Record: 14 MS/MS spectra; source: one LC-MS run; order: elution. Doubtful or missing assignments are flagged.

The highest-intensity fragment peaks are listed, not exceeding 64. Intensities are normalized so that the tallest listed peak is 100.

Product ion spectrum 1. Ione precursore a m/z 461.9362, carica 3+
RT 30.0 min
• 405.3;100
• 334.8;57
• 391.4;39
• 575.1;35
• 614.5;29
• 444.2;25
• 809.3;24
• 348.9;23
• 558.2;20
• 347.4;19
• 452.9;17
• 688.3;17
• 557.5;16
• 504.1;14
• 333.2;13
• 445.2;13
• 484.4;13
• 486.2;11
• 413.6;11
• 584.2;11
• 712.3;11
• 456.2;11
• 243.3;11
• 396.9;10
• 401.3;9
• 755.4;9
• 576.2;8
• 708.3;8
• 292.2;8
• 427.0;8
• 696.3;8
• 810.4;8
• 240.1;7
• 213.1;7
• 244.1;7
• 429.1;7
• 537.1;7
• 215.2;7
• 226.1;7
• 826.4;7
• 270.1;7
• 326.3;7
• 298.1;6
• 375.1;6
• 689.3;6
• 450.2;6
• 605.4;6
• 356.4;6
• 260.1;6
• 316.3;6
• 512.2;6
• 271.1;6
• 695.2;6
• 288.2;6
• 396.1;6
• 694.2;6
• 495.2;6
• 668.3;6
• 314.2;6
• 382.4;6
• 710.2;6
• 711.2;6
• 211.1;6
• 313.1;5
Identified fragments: 333.2: y2, 504.1: y4, 575.1: y5, 688.3: y6, 401.3: y7++, 486.2: b3, 292.2: b4++, 696.3: b5, 348.9: b5++, 809.3: b6, 405.3: b6++, 429.1: y3-H2O, 558.2: y5-NH3, 270.1: b2-H2O, 260.1: a2, 576.2: y5 isotope, 689.3: y6 isotope, 810.4: b6 isotope
Shortlist:
  MRK[Butyryl]PIIAGNWK [good]
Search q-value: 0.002 | Protein match: Triosephosphate isomerase (tpiA, P27876) | Residues whose order the peaks leave open: M1-K3, G8-N9, W10-K11

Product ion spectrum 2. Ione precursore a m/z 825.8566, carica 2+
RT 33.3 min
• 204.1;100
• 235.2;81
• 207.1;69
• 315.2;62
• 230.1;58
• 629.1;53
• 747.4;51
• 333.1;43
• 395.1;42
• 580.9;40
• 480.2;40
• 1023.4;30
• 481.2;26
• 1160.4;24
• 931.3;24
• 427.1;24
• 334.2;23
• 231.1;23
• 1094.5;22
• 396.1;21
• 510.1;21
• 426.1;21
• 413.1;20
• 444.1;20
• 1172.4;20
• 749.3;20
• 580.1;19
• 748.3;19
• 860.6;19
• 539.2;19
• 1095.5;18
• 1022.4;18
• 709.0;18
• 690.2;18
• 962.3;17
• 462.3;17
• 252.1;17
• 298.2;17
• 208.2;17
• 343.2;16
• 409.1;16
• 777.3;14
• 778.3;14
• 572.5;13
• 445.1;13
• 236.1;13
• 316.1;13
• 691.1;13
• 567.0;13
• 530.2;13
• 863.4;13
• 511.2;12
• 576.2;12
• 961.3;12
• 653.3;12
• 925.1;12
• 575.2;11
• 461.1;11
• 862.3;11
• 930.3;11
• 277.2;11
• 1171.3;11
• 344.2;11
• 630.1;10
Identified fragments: 204.1: y2, 333.1: y3, 480.2: y4, 690.2: y6, 747.4: y7, 862.3: y8, 1022.4: y9, 709.0: y12++, 235.2: b2, 395.1: b3, 629.1: b5, 961.3: b8, 1171.3: b10, 462.3: y4-H2O, 576.2: y5-NH3, 207.1: a2, 630.1: b5 isotope, 748.3: y7 isotope
Shortlist:
  AYC[Carbamidomethyl]PHC[Carbamidomethyl]DGPLFEGK [firm]
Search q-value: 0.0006 | Protein match: NADH dehydrogenase (ahpF, P42974) | Residues whose order the peaks leave open: A1-Y2, P4-H5, P9-L10, G13-K14

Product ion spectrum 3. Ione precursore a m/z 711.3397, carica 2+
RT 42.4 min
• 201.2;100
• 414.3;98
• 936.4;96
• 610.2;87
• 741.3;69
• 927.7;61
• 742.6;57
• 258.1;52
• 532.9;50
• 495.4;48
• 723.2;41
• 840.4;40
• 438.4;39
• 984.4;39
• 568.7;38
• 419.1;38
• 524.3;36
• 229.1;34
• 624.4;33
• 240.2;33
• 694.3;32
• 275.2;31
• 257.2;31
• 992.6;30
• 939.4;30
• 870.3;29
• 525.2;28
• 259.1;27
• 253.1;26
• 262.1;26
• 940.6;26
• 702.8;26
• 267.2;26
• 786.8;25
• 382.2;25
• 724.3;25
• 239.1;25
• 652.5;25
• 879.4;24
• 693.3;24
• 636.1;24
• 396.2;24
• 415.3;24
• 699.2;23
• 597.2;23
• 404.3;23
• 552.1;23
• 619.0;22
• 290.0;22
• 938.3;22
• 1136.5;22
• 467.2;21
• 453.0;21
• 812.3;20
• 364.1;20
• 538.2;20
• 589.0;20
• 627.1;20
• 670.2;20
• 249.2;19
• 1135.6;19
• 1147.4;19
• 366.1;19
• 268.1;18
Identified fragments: 275.2: y2, 438.4: y3, 552.1: y4, 699.2: y5, 812.3: y6, 927.7: y7, 532.9: y8++, 597.2: y9++, 229.1: b2, 495.4: b4, 610.2: b5, 723.2: b6, 870.3: b7, 984.4: b8, 1147.4: b9, 257.2: y2-H2O, 201.2: a2, 467.2: a4, 724.3: b6 isotope
Shortlist:
  DIEHDLFNYQK [firm]
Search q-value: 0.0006 | Protein match: 3-oxo-glucose-6-phosphate:glutamate aminotransferase (ntdA, O07566) | Residues whose order the peaks leave open: D1-I2, Q10-K11

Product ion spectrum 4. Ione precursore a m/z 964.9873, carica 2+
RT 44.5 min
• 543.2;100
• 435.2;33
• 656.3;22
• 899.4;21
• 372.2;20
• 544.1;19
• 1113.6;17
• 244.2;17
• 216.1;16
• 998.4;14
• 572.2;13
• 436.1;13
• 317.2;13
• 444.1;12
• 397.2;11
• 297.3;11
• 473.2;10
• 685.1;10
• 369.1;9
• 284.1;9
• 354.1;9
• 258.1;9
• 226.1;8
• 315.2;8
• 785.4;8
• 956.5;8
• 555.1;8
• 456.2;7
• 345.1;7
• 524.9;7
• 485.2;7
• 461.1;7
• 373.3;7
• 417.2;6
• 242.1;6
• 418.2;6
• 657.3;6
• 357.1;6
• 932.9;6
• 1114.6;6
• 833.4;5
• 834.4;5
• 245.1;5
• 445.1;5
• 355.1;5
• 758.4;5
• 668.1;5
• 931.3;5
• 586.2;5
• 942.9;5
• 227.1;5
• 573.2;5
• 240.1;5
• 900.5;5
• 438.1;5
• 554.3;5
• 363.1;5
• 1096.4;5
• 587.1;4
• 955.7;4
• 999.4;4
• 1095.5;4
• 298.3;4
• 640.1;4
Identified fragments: 317.2: y3, 543.2: y5, 656.3: y6, 785.4: y7, 899.4: y8, 998.4: y9, 1113.6: y10, 315.2: b3, 444.1: b4, 572.2: b5, 685.1: b6, 931.3: b8, 242.1: y2-H2O, 1095.5: y10-H2O, 554.3: b5-H2O, 555.1: b5-NH3, 668.1: b6-NH3, 573.2: b5 isotope, 900.5: y8 isotope, 999.4: y9 isotope, 1114.6: y10 isotope
Shortlist:
  VTNEQIMDVNELPEGIK [firm]
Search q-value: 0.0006 | Protein match: Major intracellular serine protease (isp, P11018) | Residues whose order the peaks leave open: V1-N3, P13-E14, G15-K17

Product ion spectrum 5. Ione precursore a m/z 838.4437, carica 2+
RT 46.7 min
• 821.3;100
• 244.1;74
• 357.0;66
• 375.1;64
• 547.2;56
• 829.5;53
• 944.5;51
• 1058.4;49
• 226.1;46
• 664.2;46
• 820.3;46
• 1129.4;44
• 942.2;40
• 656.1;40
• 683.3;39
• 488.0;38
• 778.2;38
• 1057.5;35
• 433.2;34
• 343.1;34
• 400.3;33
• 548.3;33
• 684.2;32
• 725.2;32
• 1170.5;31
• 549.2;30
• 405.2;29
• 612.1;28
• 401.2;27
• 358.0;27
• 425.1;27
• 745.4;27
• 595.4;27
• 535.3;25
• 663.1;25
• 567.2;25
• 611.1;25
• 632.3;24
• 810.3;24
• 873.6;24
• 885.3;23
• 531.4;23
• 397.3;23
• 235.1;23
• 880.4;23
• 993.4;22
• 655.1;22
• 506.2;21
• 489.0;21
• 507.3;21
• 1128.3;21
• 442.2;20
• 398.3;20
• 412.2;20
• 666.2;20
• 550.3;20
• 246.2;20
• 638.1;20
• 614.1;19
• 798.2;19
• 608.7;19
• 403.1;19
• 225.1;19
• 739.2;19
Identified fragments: 632.3: y5, 745.4: y6, 873.6: y7, 944.5: y8, 1057.5: y9, 1170.5: y10, 244.1: b2, 375.1: b3, 506.2: b4, 357.0: b3-H2O, 488.0: b4-H2O, 829.5: precursor-H2O++
Shortlist:
  ENMMLLAQLTGK[Butyryl]EK [fair]
  ENMMLLAQLTGKEK[Butyryl] [speculative]
Protein match: Iron-uptake system-binding protein (feuA, P40409)

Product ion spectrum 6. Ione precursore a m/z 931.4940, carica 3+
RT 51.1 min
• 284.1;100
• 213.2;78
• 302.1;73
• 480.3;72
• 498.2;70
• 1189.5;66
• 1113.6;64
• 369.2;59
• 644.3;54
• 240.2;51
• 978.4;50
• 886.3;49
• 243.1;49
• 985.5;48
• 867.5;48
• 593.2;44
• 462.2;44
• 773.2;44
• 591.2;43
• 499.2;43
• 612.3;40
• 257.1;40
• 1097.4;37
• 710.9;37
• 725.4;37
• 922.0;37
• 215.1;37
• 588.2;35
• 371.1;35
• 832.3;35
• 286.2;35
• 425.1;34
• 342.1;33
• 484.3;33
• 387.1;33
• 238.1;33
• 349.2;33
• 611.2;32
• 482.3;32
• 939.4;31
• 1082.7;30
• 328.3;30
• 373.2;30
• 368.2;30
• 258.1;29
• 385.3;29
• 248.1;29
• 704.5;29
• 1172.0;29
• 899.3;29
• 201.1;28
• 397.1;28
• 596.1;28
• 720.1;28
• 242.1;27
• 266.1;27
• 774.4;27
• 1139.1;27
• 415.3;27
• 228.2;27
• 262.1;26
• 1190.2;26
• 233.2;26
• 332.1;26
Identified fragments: 248.1: y2, 349.2: y3, 462.2: y4, 591.2: y5, 704.5: y6, 867.5: y7, 1097.4: y9, 720.1: y12++, 1139.1: y19++, 1189.5: y20++, 302.1: b3, 415.3: b4, 332.1: y3-NH3, 397.1: b4-H2O
Shortlist:
  ETAITILNQQKLPDETEYLELTTK with an M+1 precursor [tentative]
  ETAITILN[Deamidated]QQKLPDETEYLELTTK [speculative]
  ETAITILNQ[Deamidated]QKLPDETEYLELTTK [speculative]
  ETAITILNQQ[Deamidated]KLPDETEYLELTTK [speculative]
Protein match: Methylthioribose-1-phosphate isomerase (mtnA, O31662)

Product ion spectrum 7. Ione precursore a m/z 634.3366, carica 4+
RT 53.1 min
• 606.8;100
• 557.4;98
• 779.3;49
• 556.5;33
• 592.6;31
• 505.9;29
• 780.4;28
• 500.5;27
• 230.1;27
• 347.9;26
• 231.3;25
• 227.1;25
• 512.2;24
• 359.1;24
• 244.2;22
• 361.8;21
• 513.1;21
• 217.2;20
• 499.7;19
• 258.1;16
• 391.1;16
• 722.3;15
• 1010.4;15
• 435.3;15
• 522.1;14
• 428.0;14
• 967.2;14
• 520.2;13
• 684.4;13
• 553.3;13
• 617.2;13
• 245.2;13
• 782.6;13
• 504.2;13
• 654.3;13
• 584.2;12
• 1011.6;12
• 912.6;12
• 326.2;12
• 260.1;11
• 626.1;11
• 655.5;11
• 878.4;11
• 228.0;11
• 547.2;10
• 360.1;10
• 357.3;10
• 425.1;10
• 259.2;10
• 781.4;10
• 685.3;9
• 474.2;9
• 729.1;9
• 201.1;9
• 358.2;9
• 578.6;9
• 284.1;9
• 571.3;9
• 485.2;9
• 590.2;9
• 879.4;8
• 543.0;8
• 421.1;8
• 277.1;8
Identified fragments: 260.1: y2, 359.1: y3, 512.2: b4, 722.3: b6, 361.8: b6++, 435.3: b7++, 499.7: b8++, 557.4: b9++, 606.8: b10++, 729.1: b12++
Shortlist:
  RAFHPIFEN[Deamidated]VPFNSVNSFAVLK [fair]
  RAFHPIFENVPFNSVN[Deamidated]SFAVLK [speculative]
Protein match: Uncharacterized protein YfmG (yfmG, O34722)

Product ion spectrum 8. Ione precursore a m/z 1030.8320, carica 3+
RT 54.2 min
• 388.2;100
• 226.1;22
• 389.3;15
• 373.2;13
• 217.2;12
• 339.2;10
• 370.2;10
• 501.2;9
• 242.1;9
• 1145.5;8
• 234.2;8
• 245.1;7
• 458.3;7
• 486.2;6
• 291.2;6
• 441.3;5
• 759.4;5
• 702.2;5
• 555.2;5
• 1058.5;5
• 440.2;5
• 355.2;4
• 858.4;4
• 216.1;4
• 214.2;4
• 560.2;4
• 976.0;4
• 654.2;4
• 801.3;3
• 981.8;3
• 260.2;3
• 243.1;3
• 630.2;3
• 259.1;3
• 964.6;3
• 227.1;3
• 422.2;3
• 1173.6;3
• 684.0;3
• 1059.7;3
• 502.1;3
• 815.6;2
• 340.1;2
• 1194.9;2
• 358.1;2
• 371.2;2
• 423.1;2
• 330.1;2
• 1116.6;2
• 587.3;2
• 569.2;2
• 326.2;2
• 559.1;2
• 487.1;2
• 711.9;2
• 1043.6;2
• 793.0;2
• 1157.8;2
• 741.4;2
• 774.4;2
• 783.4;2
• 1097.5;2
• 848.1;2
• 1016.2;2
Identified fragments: 234.2: y2, 291.2: y3, 388.2: y4, 501.2: y5, 759.4: y7, 858.4: y8, 1173.6: y11, 964.6: y17++, 245.1: b2, 373.2: b3, 486.2: b4, 587.3: b5, 801.3: b7, 370.2: y4-H2O, 355.2: b3-H2O, 217.2: a2, 458.3: a4, 1145.5: y20++ or b10-H2O, 389.3: y4 isotope, 487.1: b4 isotope, 502.1: y5 isotope
Shortlist:
  FPQLTDVSFQSQN[Deamidated]HTWDTVVEEIPGSK [tentative]
  FPQLTDVSFQSQ[Deamidated]NHTWDTVVEEIPGSK [speculative]
  FPQLTDVSFQ[Deamidated]SQNHTWDTVVEEIPGSK [speculative]
Protein match: Uric acid degradation bifunctional protein PucL (pucL, O32141)

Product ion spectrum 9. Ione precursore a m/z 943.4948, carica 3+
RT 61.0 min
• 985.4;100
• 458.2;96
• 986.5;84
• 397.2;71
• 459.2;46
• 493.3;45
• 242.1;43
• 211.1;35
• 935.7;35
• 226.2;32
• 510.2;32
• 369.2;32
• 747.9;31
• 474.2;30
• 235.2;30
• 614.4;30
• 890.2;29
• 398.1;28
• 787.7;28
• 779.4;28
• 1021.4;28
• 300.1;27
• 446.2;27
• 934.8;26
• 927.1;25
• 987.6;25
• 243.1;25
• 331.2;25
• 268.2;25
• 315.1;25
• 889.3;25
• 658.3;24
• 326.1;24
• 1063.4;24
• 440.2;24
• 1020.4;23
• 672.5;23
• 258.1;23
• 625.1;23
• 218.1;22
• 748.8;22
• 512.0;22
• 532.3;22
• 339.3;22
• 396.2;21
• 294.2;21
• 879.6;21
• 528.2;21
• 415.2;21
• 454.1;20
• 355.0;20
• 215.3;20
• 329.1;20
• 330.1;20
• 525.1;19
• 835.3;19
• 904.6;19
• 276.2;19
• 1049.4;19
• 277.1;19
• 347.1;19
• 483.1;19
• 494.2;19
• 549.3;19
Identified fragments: 458.2: y4, 658.3: y6, 985.4: y9, 493.3: y9++, 747.9: y14++, 276.2: b2, 532.3: b5, 331.2: b6++, 889.3: b8, 242.1: y2-H2O, 440.2: y4-H2O
Shortlist:
  KFQAGELDWAGMPLGQLPTESLPTLK with an M+1 precursor [tentative]
  KFQAGELDWAGMPLGQ[Deamidated]LPTESLPTLK [speculative]

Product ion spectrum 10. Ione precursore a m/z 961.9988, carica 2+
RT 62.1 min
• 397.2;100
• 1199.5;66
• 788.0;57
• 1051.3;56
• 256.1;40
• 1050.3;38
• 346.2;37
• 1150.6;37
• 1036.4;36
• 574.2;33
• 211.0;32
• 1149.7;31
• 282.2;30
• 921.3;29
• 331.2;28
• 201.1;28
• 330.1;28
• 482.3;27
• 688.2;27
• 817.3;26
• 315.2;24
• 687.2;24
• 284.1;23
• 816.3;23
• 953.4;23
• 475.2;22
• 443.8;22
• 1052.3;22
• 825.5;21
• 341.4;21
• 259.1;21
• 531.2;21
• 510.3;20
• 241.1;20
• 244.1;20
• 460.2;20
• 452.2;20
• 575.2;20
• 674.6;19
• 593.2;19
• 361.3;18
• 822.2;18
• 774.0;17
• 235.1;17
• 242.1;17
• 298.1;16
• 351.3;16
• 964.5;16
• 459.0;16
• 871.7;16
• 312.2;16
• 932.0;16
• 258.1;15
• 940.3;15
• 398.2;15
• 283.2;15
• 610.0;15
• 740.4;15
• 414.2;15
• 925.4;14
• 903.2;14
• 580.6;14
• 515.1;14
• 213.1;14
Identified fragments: 361.3: y3, 460.2: y4, 531.2: y5, 822.2: y7, 921.3: y8, 1036.4: y9, 1199.5: y10, 211.0: b2, 282.2: b3, 397.2: b4, 510.3: b5, 593.2: b6-H2O, 482.3: a5, 398.2: b4 isotope
Shortlist:
  PLADITLYDVYQAVEGR [firm]
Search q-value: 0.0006 | Protein match: Putative HTH-type transcriptional regulator YwgB (ywgB, P71047) | Residues whose order the peaks leave open: P1-L2, T6-L7, Y11-Q12, E15-R17

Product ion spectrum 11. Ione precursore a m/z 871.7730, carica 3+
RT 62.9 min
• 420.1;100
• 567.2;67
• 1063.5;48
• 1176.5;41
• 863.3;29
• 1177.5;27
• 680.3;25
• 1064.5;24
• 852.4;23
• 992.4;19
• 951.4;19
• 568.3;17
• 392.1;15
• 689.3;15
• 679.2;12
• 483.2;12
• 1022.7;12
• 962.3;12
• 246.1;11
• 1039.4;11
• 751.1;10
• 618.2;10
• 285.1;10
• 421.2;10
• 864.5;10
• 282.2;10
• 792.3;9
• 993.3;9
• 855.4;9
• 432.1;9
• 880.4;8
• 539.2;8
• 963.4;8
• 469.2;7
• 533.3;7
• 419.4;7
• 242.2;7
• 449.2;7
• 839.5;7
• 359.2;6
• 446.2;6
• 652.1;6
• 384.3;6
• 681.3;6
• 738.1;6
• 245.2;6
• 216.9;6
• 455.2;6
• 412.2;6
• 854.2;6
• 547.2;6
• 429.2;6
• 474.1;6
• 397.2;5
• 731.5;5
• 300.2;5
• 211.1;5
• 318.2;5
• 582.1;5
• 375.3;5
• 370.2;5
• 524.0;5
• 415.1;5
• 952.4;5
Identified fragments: 246.1: y2, 375.3: y3, 432.1: y4, 533.3: y5, 1039.4: y9, 211.1: b3++, 863.3: b8, 962.3: b9, 731.5: b14++, 415.1: y4-NH3, 864.5: b8 isotope, 963.4: b9 isotope
Shortlist:
  RTYEQGAGVPALFAIYQ[Deamidated]DVTGEAR [tentative]

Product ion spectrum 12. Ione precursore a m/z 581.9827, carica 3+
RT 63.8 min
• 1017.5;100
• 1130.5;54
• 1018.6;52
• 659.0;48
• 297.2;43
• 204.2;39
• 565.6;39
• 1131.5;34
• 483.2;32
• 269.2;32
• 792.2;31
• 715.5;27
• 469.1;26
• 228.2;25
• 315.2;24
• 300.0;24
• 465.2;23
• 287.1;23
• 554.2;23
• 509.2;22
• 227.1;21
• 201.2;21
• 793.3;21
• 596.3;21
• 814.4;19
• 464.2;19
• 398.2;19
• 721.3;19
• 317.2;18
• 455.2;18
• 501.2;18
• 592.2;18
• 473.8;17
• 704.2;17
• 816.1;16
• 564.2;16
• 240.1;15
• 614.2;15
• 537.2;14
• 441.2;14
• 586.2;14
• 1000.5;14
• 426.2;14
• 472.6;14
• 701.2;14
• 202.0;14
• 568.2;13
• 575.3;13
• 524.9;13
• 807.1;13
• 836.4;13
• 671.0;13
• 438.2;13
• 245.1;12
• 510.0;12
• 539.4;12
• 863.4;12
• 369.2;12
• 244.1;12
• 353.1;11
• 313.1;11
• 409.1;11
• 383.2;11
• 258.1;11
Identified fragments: 204.2: y2, 317.2: y3, 464.2: y4, 592.2: y5, 721.3: y6, 792.2: y7, 863.4: y8, 473.8: y9++, 1017.5: y10, 509.2: y10++, 1130.5: y11, 565.6: y11++, 659.0: y13++, 715.5: y14++, 816.1: y17++, 228.2: b3, 315.2: b4, 614.2: b7, 441.2: b10++, 575.3: y5-NH3, 596.3: b7-H2O, 1018.6: y10 isotope, 1131.5: y11 isotope
Shortlist:
  IGGSIGEIAT[Dehydrated]AAEQFLGK [good]
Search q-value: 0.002 | Protein match: Flotillin-like protein FloT (floT, O32076) | Residues whose order the peaks leave open: G6-E7, G17-K18

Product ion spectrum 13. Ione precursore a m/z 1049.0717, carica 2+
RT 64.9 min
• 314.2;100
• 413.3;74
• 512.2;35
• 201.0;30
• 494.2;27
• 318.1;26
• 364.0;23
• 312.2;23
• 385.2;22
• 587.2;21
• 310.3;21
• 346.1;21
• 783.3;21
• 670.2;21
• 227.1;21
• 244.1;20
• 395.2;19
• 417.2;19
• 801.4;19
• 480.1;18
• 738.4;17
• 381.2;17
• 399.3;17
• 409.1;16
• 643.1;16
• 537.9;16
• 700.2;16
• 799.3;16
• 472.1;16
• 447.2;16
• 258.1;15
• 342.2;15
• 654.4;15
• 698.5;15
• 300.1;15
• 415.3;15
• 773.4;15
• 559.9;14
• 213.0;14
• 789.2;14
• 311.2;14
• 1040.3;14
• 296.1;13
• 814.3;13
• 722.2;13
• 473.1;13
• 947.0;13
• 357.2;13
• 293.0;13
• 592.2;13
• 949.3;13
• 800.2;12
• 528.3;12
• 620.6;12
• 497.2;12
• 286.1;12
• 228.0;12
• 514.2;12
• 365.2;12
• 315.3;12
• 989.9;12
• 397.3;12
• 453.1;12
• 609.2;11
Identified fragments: 409.1: y3, 480.1: y4, 643.1: y5, 201.0: b2, 314.2: b3, 413.3: b4, 512.2: b5, 296.1: b3-H2O, 395.2: b4-H2O, 494.2: b5-H2O, 286.1: a3, 385.2: a4, 698.5: a7
Shortlist:
  SIIVVLTNPVDAMTYAVYK [fair]

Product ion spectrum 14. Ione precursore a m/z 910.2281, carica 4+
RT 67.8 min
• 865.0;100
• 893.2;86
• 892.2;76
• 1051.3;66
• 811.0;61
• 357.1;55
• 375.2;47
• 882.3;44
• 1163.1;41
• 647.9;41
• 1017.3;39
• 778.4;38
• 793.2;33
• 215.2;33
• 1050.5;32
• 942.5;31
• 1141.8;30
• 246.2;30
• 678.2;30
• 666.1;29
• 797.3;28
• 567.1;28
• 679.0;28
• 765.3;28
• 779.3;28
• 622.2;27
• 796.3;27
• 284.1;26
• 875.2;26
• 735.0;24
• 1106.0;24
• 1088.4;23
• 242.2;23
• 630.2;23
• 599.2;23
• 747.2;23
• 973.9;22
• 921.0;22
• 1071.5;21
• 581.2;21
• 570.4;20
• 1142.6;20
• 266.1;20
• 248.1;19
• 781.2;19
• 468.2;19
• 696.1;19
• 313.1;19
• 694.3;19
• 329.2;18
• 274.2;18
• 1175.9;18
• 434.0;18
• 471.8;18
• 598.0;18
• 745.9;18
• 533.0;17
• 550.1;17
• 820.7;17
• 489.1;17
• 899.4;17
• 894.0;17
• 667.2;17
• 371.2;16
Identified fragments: 248.1: y2, 274.2: y4++, 735.0: y13++, 778.4: y14++, 921.0: y17++, 1106.0: y21++, 1088.4: y30+++, 215.2: b2, 375.2: b3, 899.4: b16++, 357.1: b3-H2O, 1141.8: b21++ or y31+++
Shortlist:
  LTC[Carbamidomethyl]LTEMLDVHLADALIGDSLIGGAEQRPIWTK with an M+1 precursor [good]
Protein match: Uncharacterized peptidase YuxL (yuxL, P39839) | Residues whose order the peaks leave open: L1-T2, L4-L12, A13-L16, I17-D19, L21-P29, I30-W31, T32-K33

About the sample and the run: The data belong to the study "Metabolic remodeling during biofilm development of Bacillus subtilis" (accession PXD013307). The sample analysed here came from Bacillus subtilis subsp. subtilis NCIB 3610 = ATCC 6051 = DSM 10. Sample details: strain: NCIB 3610; material: pellicle biofilm cells; time: 28 h. Proteolysis: trypsin. Fragmentation: HCD. Low-resolution MS/MS; allow 0.5 m/z on fragment masses.